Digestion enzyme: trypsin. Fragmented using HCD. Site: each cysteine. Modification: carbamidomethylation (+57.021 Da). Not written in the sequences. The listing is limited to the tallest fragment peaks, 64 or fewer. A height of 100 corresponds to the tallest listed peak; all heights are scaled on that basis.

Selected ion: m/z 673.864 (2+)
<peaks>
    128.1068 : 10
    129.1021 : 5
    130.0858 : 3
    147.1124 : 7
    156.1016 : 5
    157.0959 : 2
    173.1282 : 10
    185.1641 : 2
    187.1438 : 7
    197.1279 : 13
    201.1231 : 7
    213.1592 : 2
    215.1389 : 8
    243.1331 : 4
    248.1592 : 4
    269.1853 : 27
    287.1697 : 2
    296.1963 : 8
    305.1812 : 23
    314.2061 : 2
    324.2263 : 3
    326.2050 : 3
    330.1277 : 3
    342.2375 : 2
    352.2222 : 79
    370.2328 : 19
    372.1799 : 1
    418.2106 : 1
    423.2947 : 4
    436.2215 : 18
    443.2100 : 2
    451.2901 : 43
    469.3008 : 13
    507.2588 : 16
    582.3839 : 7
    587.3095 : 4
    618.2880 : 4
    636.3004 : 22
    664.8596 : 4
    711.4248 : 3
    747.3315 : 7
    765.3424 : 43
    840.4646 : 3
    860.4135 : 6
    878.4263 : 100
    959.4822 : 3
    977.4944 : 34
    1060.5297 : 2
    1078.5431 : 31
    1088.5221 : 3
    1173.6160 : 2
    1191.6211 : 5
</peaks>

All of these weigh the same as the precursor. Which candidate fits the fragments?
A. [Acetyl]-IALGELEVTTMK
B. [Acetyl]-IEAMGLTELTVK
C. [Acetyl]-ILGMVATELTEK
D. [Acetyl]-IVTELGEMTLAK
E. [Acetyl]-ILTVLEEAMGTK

The answer is E. How many b and y ions does each candidate match? 3 for A, 3 for B, 6 for C, 3 for D and 18 for E.

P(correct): 0.99
Peak annotations:
147.11: y1
248.16: y2
305.18: y3
436.22: y4
507.26: y5
636.30: y6
765.34: y7
878.43: y8
977.49: y9
1078.54: y10
1191.62: y11
156.10: b1
269.19: b2
370.23: b3
469.30: b4
582.38: b5
711.42: b6
840.46: b7
129.10: y1-H2O
130.09: y1-NH3
287.17: y3-H2O
418.21: y4-H2O
618.29: y6-H2O
747.33: y7-H2O
860.41: y8-H2O
959.48: y9-H2O
1060.53: y10-H2O
1173.62: y11-H2O
587.31: y11-H2O(2+)
352.22: b3-H2O
451.29: b4-H2O
128.11: a1
342.24: a3
664.86: parent-H2O(2+)
173.13: int. TV-CO
185.16: int. VL-CO
187.14: int. LT-CO
197.13: int. LT-H2O
201.12: int. TV
213.16: int. VL
215.14: int. LT
243.13: int. LE
296.20: int. LTV-H2O
314.21: int. LTV
330.13: int. EEA
443.21: int. LEEA